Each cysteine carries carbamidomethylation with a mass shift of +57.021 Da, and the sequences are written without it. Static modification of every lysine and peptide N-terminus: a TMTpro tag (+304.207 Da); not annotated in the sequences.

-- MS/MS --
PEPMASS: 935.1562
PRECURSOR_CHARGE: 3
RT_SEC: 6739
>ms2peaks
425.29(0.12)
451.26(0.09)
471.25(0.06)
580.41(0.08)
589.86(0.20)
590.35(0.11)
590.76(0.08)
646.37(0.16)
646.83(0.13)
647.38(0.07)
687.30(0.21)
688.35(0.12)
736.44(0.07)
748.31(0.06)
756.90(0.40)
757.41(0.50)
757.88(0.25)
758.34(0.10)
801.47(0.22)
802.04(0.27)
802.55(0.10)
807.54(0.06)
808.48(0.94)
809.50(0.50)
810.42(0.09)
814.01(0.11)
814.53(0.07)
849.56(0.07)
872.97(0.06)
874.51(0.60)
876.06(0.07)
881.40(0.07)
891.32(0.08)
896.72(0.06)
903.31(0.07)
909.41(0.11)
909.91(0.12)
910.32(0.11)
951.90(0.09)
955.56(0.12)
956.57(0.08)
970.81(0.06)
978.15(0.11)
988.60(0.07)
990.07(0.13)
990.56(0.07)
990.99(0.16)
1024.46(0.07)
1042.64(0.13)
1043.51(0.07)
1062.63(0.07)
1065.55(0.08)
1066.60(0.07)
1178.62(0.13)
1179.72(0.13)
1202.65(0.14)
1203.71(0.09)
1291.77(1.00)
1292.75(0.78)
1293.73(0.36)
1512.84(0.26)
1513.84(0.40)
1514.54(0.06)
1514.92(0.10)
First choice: SQDTITDLLPNVCSFPMEK
How sure: 0.99
Bond coverage: 11 of 18; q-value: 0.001; Source protein: Serine peptidase inhibitor, Kunitz type 3 (SPINT3, G7N4Q1); Precursor neutral mass: 2802.447 Da; Residues whose order the peaks leave open: S1-T4, T6-D7, P10-V12, P16-M17
Peak annotations:
- 1291.77: b9
- 808.48: y4
- 1292.75: b9 13C
- 809.50: y4 13C
- 756.90: y10^2
- 1512.84: y10
- 801.47: b12^2
- 589.86: b8^2
- 646.37: b9^2
- 1202.65: y7
- 1178.62: b8
- 1042.64: y6
- 955.56: y5
- 425.29: b5^2
- 978.15: y14^2
- 451.26: y1
- 1203.71: y7 13C
- 1065.55: b7
- 956.57: y5 13C
- 580.41: y2
- 849.56: b5
- 1043.51: y6 13C
- 881.40: b13^2
- 736.44: b4

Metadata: Origin (species): Macaca mulatta. Sample conditions: run type: fraction series; material: seminal fluid; mixed conditions: pre-THC, moderate THC, heavy THC and post-discontinuation samples plus pooled reference. Enzyme used for proteolysis: trypsin. Acquisition was done on Orbitrap Fusion. Fragments were measured at unit resolution, so match them within 0.5 m/z.